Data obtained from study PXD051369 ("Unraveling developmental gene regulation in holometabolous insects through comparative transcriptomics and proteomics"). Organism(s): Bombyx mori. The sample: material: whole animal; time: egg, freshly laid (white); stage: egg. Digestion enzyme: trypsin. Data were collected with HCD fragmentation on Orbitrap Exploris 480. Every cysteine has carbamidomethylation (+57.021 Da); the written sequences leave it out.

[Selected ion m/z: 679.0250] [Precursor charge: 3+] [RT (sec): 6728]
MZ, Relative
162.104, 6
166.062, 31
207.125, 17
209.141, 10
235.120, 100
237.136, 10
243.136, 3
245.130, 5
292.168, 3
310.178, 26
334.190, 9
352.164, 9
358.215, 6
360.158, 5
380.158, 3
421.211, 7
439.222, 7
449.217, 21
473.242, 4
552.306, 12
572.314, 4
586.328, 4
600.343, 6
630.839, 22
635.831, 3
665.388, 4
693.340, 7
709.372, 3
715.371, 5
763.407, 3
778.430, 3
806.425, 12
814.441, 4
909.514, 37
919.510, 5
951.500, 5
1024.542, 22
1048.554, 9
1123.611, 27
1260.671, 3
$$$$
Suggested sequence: no peptide assigned